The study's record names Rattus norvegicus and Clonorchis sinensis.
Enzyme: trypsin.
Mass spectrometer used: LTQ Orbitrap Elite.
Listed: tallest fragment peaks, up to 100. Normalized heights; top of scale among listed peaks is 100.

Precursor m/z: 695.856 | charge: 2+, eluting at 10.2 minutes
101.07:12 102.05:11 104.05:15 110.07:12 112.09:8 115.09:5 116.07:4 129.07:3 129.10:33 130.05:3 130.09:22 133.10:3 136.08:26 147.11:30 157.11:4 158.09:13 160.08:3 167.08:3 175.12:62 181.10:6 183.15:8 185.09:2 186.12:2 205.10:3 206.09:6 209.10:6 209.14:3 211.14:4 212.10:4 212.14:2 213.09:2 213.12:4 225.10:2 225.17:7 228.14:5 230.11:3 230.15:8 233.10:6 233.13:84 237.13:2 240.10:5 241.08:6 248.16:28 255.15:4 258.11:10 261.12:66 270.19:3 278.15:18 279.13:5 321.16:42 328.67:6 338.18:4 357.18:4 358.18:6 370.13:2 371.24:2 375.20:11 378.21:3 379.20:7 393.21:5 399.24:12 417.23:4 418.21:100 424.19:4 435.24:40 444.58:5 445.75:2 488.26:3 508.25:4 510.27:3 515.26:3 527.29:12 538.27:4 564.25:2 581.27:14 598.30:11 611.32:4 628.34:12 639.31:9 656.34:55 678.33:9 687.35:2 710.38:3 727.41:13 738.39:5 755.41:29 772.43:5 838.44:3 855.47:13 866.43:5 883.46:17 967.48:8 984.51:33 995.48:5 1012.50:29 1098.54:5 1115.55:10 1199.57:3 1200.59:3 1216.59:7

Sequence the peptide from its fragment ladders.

Given a precursor m/z of 695.856 and a charge of 2+, the neutral mass equals 1389.697 Da.

y fragments, read from the C-terminus, starting with one water and one proton (19.018):
y1 147.11: +128.09 = K
y2 248.16: +101.05 = T
y3 379.20: +131.04 = M
y4 508.25: +129.05 = E
Last y ion to MH+: 882.45 = an unread stretch

The b ions, taken from the N-terminus, build up from a proton (1.007):
b2 270.19: +269.18 = maybe L/I + R; order not shown
b3 399.24: +129.05 = E
b4 527.29: +128.05 = Q
b5 656.34: +129.05 = E
b6 755.41: +99.07 = V
b7 883.46: +128.05 = Q
b8 1012.50: +129.04 = E
Gap between the last b ion and the whole peptide (MH+, less water): 360.19 = an unread stretch

Combined: (269.18 Da)EQEVQEMTK. These steps give only the mass of each gap.

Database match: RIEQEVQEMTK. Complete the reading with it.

RI accounts for the 269.18 gap (calc. 269.185).
Peptide mass: 1389.692 Da (calculated).

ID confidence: 99%
Identified fragments: 101.07 is Q immonium, 102.05 is E immonium, 104.05 is M immonium, 112.09 is R-NH3 immonium, 129.10 is y1-H2O, 130.09 is y1-NH3, 147.11 is y1, 230.15 is y2-H2O, 248.16 is y2, 270.19 is b2, 328.67 is b5^2, 357.18 is internal QEV, 371.24 is a3, 378.21 is b6^2, 379.20 is y3, 399.24 is b3, 508.25 is y4, 510.27 is b4-NH3, 527.29 is b4, 628.34 is a5, 639.31 is b5-NH3, 656.34 is b5, 727.41 is a6, 755.41 is b6, 855.47 is a7, 866.43 is b7-NH3, 883.46 is b7, 984.51 is a8, 995.48 is b8-NH3, 1012.50 is b8, 1216.59 is y10-H2O